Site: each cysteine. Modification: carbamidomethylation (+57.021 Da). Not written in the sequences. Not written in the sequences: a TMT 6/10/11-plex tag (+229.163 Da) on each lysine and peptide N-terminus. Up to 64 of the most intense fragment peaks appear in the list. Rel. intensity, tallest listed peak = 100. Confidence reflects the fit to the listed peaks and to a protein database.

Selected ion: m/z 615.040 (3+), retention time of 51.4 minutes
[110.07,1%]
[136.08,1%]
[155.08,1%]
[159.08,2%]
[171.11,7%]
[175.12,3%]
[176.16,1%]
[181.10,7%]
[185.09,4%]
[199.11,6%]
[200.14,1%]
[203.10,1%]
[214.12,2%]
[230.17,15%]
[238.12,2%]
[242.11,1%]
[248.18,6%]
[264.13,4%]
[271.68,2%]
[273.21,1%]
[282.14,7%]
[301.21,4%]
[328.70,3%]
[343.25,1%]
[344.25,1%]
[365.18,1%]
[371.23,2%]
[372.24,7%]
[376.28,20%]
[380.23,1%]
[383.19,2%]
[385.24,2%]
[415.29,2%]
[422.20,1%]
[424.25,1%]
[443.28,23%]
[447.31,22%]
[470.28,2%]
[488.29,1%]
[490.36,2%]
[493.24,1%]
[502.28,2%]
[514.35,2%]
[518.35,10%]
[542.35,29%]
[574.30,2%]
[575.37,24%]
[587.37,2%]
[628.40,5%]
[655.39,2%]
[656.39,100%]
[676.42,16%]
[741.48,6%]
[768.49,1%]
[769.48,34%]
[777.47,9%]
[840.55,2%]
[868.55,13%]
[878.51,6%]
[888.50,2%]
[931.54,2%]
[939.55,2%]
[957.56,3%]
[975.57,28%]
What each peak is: int. TG 159.08 | int. AV 171.11 | int. PT-H2O 181.10 | int. TT-H2O 185.09 | int. PT 199.11 | int. TT 203.10 | int. VN 214.12 | intact tag 230.17 | a1 273.21 | b1 301.21 | a2 344.25 | b2 372.24 | y1 376.28 | y6-H2O²⁺ 380.23 | a3 415.29 | b3 443.28 | y2 447.31 | y8²⁺ 488.29 | a4 514.35 | y3 518.35 | b4 542.35 | y4 575.37 | a5 628.40 | b5 656.39 | y5 676.42 | a6 741.48 | b6 769.48 | y6 777.47 | a7 840.55 | b7 868.55 | y7 878.51 | y8-H2O 957.56 | y8 975.57
Assignment: AAAVNIVPTTTGAAK [99%]
Mods: only the fixed ones
Chemical formula: C76[13C]8H145N19[15N]2O24
Calculated mass: 1842.0980 Da
Share of listed intensity explained: 87%
Cleavages seen: 14 of 14
Residues the ladder does not order: none

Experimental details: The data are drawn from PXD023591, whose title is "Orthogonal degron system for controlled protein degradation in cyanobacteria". The sample material stems from Synechococcus elongatus PCC 7942 = FACHB-805. Recorded for this sample: strain: PCC 7942; method: TMT labelling, nanoLC-MS/MS Q Exactive HF-X, HCD DDA; mixed conditions: uninduced, 2 h induced, 4 h induced degron system (3 replicates each). Digestion protease: trypsin.